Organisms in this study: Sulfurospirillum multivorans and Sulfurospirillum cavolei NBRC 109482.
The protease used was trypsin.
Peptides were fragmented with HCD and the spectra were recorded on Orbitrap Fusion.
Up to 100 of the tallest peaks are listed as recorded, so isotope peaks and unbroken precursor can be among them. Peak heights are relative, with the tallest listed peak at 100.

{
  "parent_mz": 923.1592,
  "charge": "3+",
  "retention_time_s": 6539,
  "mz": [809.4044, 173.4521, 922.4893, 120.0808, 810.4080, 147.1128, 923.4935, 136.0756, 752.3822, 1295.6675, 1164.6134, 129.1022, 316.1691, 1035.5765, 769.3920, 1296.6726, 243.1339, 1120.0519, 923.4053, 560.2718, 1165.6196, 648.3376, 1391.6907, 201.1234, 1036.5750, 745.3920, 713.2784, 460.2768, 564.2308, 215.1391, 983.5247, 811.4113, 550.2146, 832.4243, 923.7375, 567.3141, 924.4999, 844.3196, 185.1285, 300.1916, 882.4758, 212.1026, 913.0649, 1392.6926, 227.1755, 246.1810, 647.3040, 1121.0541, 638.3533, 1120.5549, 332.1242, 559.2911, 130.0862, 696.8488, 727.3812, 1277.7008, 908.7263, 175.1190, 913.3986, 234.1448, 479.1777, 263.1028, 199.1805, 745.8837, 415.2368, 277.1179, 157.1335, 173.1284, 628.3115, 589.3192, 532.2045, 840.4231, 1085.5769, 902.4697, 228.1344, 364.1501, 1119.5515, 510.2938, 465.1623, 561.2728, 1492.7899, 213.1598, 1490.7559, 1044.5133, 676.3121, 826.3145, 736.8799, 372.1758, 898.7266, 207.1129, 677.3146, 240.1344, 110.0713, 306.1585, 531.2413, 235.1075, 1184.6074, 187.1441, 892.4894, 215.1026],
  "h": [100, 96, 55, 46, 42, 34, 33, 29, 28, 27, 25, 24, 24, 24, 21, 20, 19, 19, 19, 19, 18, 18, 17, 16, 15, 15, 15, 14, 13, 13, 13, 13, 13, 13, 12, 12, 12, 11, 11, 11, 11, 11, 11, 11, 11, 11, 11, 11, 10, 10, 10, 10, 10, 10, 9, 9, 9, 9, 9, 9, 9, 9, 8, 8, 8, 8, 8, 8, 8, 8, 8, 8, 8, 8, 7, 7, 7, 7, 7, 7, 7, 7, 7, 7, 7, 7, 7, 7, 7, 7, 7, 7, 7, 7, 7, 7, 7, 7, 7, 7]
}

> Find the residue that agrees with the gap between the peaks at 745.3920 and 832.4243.
The peaks are 87.0323 apart, matching serine (S) with residue mass 87.0320.

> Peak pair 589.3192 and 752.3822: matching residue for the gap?
Delta = 163.0630; match: tyrosine (Y) (residue mass 163.0633).

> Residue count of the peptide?
The peptide is 26 residues long.

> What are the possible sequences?
1. IAMVGSSVSPSIFDVLEIIGYEDVVK [99%]

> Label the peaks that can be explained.
y1 +K 147.1128; y2 +V 246.1810; y3 2+ +V 173.1284; y4 +D 460.2768; y5 +E 589.3192; y6 +Y 752.3822; y7 +G 809.4044; y9 +II 1035.5765; y10 +E 1164.6134; y11 +L 1277.7008; b2 +IA 185.1285; b3 +M 316.1691; b4 +V 415.2368; b6 +GS 559.2911; b8 +SV 745.3920; b9 +S 832.4243; b14 1391.6907; b15 +V 1490.7559; y1-H2O 129.1022; y1-NH3 130.0862; b7-H2O 628.3115; b8-H2O 727.3812; a2 157.1335; int GYED 465.1623; int PSIFD 560.2718; immonium F 120.0808; immonium Y 136.0756; int PSIFD iso1 561.2728; y7 iso1 810.4080; y7 iso2 811.4113; y9 iso1 1036.5750; y10 iso1 1165.6196; b14 iso1 1392.6926